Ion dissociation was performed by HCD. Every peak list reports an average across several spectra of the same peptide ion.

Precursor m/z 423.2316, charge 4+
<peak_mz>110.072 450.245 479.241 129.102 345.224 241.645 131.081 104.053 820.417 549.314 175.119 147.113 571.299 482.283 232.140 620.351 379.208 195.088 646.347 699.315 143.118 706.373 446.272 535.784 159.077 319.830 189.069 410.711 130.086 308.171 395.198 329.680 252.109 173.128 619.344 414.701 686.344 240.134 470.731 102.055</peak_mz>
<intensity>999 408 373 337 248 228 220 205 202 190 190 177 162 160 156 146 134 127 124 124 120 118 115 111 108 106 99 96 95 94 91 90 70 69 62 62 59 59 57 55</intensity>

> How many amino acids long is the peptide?
16 residues long.

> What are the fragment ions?
110.07: immonium H
175.12: y1
195.09: b2
232.14: y2
241.65: y4^2
252.11: internal HN
308.17: b3
319.83: y8^3
345.22: y3
379.21: b4
410.71: y7^2
450.25: b5
470.73: y8-NH3^2
479.24: y8^2
482.28: y4
535.78: y9^2
549.31: b6
571.30: y10^2
619.34: y5
620.35: b7
706.37: y6
820.42: y7

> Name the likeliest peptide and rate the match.
HGIAAVALHNSHHIGR
Estimated probability: 99%

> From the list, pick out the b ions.
b2, b3, b4, b5, b6 and b7.

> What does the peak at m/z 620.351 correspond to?
Peak m/z 620.351 -> b7: the first 7 residues (HGIAAVA), charge 1+.

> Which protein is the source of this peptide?
Hydroxycarboxylate dehydrogenase B (hcxB, P30178), residues 108 to 123.